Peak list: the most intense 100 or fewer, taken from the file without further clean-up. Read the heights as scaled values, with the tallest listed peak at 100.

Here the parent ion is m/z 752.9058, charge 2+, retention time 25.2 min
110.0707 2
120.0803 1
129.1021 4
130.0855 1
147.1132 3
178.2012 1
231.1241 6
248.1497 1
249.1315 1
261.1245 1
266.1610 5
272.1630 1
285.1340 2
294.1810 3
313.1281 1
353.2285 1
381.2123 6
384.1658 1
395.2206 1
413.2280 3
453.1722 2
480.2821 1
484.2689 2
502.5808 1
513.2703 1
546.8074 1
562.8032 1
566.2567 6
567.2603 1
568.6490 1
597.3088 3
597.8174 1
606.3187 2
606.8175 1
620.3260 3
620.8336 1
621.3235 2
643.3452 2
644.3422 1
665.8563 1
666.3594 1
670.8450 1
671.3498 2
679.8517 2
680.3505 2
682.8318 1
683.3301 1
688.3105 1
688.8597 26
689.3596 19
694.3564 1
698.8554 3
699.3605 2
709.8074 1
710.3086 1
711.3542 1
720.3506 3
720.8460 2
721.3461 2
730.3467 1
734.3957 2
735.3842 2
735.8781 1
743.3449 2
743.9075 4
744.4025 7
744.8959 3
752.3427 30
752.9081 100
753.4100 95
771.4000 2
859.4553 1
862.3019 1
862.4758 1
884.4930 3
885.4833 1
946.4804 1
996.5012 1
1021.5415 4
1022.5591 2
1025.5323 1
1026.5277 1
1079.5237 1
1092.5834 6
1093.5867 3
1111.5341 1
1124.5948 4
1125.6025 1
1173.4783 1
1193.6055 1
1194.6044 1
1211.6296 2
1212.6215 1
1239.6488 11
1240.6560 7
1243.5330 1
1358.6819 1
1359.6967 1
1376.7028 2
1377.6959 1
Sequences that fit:
1. KHFAHLQYVSFK | confident, 99%
Mods: none | Elemental formula: C73H105N19O16 | Explained intensity: 79% | Bonds covered: 11 of 11
Annotation: 110.0707 (imm(H)), 120.0803 (imm(F)), 129.1021 (y1-H2O), 130.0855 (y1-NH3), 147.1132 (y1), 248.1497 (b2-H2O), 249.1315 (b2-NH3), 266.1610 (b2), 285.1340 (internal HF), 294.1810 (y2), 381.2123 (y3), 395.2206 (b3-H2O), 413.2280 (b3), 480.2821 (y4), 484.2689 (b4), 513.2703 (b8++), 562.8032 (b9++), 597.3088 (b10-H2O++), 606.3187 (b10++), 606.8175 (b10++ isotope), 620.3260 (y10++), 620.8336 (y10++ isotope), 643.3452 (y5), 670.8450 (b11-H2O++), 671.3498 (b11-NH3++), 679.8517 (b11++), 680.3505 (b11++ isotope), 688.8597 (y11++), 689.3596 (y11++ isotope), 743.9075 (prec-H2O++), 744.4025 (prec-NH3++), 752.9081 (prec++), 753.4100 (prec++ isotope), 771.4000 (y6), 862.4758 (b7), 884.4930 (y7), 1021.5415 (y8), 1025.5323 (b8), 1026.5277 (b8 isotope), 1092.5834 (y9), 1093.5867 (y9 isotope), 1124.5948 (b9), 1125.6025 (b9 isotope), 1193.6055 (b10-H2O), 1194.6044 (b10-H2O isotope), 1211.6296 (b10), 1239.6488 (y10), 1240.6560 (y10 isotope), 1358.6819 (b11), 1359.6967 (b11 isotope), 1376.7028 (y11), 1377.6959 (y11 isotope)

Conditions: Recorded for this sample: run type: standard. The spectra were recorded with HCD fragmentation. These are synthetic peptides, not a digest.